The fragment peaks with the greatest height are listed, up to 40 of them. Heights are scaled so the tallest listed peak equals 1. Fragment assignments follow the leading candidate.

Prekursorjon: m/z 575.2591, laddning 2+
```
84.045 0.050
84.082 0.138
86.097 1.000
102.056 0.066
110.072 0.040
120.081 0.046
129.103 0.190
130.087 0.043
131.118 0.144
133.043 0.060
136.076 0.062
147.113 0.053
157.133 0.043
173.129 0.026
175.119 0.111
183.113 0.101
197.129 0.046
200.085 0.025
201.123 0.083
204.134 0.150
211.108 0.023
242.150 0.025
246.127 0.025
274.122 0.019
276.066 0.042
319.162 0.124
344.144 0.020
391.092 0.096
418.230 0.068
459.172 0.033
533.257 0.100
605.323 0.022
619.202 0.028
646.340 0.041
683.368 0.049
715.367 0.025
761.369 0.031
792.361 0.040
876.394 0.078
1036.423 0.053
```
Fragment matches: {"147.113": "y1", "204.134": "y2", "319.162": "y3", "418.230": "y4", "533.257": "y5", "646.340": "y6", "761.369": "y7", "876.394": "y8", "1036.423": "y9", "274.122": "b2", "129.103": "y1-H2O", "130.087": "y1-NH3", "246.127": "a2", "276.066": "C[Carbamidomethyl]D internal", "344.144": "DDI internal", "391.092": "C[Carbamidomethyl]DD internal", "459.172": "DDID internal", "84.082": "imm K-NH3", "86.097": "imm L/I", "133.043": "imm C(cam)"}
Match: IC[Carbamidomethyl]DDIDVDGK
Assignment confidence: 0.99
Close rivals: none in contention
Modified residues: carbamidomethylation on C2
Formula: C46H76N12O20S
Bonds covered: 9 of 9
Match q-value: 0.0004
Neutral mass: 1148.504 Da

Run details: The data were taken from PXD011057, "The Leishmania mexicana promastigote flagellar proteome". Sampled organism(s): Leishmania mexicana MHOM/GT/2001/U1103. Sample conditions: run type: fraction series; time: promastigote stage; material: deflagellated cell bodies; extract: detergent-soluble (1% octylglucoside supernatant); fraction: gel slice 3. The peptides result from digestion with trypsin. The mass spectrometer was Q Exactive.